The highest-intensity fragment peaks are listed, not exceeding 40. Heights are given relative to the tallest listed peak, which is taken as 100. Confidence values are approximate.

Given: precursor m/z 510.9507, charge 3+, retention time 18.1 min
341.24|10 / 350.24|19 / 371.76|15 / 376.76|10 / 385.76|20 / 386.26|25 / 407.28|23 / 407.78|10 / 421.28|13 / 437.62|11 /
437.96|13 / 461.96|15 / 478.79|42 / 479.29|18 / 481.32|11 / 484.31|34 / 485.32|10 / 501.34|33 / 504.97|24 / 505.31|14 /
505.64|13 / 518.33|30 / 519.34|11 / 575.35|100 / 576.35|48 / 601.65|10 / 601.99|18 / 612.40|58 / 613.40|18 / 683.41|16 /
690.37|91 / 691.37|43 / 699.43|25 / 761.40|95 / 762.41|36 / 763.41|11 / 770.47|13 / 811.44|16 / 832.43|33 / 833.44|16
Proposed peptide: IRVDKSAADGPRVF
Estimated confidence: secure
Other candidates: none
Mass error: -0.8 ppm; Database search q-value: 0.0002; Source protein: Phenylalanine--tRNA ligase alpha subunit (FARSA, Q9Y285); Position in protein: 113-126
Matched peaks: {"a3": 341.24, "b6 2+ or y10 3+": 350.24, "b7-H2O 2+": 376.76, "b7 2+": 385.76, "y3": 421.28, "b9 2+": 478.79, "b4": 484.31, "b4 isotope": 485.32, "y4-NH3": 501.34, "precursor-H2O 3+": 504.97, "y4": 518.33, "y4 isotope": 519.34, "y5": 575.35, "y5 isotope": 576.35, "b5": 612.40, "b5 isotope": 613.40, "b13 2+": 683.41, "y6": 690.37, "y6 isotope": 691.37, "b6": 699.43, "y7": 761.40, "y7 isotope": 762.41, "b7": 770.47, "y8": 832.43, "y8 isotope": 833.44}

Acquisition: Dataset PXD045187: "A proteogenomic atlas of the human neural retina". Organism: Homo sapiens. The sample: material: neural retina; clinical group: healthy (no visual impairment). Digestion enzyme: chymotrypsin. Spectrometer: timsTOF Pro 2. Low-resolution MS/MS; allow 0.5 m/z on fragment masses.